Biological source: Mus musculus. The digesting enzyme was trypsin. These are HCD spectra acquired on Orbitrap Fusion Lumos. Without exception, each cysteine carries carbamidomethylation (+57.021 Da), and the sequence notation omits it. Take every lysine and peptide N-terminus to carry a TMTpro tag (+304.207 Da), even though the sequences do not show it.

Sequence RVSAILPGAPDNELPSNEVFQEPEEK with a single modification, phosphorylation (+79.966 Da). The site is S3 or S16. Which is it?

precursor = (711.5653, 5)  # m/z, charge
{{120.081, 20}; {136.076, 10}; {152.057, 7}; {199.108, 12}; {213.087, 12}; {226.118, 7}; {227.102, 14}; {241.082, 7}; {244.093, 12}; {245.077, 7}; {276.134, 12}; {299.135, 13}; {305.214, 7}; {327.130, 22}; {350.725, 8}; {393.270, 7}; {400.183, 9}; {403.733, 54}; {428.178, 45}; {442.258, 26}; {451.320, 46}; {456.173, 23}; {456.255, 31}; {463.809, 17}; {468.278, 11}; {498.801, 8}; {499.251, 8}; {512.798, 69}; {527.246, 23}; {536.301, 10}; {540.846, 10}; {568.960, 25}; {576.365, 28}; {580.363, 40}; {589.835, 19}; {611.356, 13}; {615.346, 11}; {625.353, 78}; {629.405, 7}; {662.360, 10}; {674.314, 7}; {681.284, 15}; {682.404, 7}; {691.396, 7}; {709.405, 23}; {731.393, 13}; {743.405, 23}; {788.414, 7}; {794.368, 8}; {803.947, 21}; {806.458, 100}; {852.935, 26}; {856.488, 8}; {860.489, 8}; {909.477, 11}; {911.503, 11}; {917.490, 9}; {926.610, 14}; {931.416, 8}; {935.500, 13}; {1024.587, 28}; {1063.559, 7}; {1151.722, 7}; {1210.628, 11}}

It is S3, and not S16, that fits b5++ at 456.255, b6++ at 512.798 and b9++ at 625.353. The residue carrying it is S3: RVS[Phospho]AILPGAPDNELPSNEVFQEPEEK.

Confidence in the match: confident, 99%
Marked peaks: immonium F (120.08) | internal EP-CO (199.11) | internal PD (213.09) | internal PGA (226.12) | internal EP (227.10) | internal NE (244.09) | internal FQ (276.13) | internal PSN (299.14) | whole tag (305.21) | internal PDN (327.13) | b4-H3PO4++ (350.73) | y4++ (403.73) | internal PSNE (428.18) | y1+ (451.32) | internal PDNE (456.17) | b5++ (456.26) | b6-H3PO4++ (463.81) | b6++ (512.80) | internal PSNEV (527.25) | b8-H3PO4++ (540.85) | b9-H3PO4++ (576.37) | y2+ (580.36) | b8++ (589.84) | b9++ (625.35) | b3-H3PO4+ (629.41) | internal PSNEVF (674.31) | b11-H3PO4++ (682.40) | y3-H2O+ (691.40) | y3+ (709.41) | b11++ (731.39) | b12++ (788.41) | b13-H3PO4++ (803.95) | y4+ (806.46) | b13++ (852.94) | b14-H3PO4++ (860.49) | b14++ (909.48) | b5+ (911.50) | y5-H2O+ (917.49) | b6-H3PO4+ (926.61) | y5+ (935.50) | b6+ (1024.59) | y6+ (1063.56) | b9-H3PO4+ (1151.72) | y7+ (1210.63)